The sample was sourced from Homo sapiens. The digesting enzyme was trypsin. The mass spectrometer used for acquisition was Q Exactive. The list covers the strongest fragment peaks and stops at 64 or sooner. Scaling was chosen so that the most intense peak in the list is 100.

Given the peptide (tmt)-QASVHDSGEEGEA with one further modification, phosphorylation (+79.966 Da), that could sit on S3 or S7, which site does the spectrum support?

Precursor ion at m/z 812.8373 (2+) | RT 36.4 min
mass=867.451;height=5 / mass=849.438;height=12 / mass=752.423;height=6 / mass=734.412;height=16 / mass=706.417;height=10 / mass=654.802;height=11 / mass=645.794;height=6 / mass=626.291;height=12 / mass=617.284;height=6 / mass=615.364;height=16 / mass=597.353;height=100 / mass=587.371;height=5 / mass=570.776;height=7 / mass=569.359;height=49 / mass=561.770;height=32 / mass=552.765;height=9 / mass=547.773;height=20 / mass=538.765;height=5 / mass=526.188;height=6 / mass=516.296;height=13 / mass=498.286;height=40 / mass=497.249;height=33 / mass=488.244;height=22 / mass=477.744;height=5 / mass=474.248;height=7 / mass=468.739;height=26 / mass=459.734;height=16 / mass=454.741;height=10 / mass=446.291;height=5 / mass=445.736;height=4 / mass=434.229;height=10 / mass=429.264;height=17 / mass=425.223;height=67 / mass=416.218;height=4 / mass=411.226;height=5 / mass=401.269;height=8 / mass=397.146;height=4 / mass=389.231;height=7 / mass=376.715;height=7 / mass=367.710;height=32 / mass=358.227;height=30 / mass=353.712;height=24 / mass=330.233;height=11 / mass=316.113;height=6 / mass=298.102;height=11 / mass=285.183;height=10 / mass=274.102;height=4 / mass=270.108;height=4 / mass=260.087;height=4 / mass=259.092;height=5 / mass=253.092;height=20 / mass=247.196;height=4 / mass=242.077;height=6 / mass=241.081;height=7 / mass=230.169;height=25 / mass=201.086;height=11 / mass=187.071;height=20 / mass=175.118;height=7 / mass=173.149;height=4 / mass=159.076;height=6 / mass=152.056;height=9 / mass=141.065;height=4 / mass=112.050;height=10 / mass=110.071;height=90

Site: S7. Peptide: (tmt)-QASVHDS(ph)GEEGEA. Agreement with b6++ at 434.229, b3 at 516.296 and b4 at 615.364 is found for S7 but not for S3.

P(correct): 98%
Fragment matches:
ion	m/z
b4-H2O	597.353
imm(H)	110.071
b6-H2O++	425.223
b3-H2O	498.286
b8-H3PO4++	497.249
b9-H3PO4++	561.770
b1	358.227
b7-H3PO4++	468.739
intact tag	230.169
int. GE	187.071
int. HD	253.092
b2	429.264
b5-H2O	734.412
b4	615.364
b3	516.296
b6-H2O	849.438
b10-H3PO4++	626.291
b11-H3PO4++	654.802
y2-H2O	201.086
a1	330.233
int. GEE-H2O	298.102
b6++	434.229
a2	401.269
int. EE-H2O	241.081
int. AS	159.076
b5	752.423
int. GEE	316.113
a4	587.371
int. EE	259.092
b6	867.451
int. AS-H2O	141.065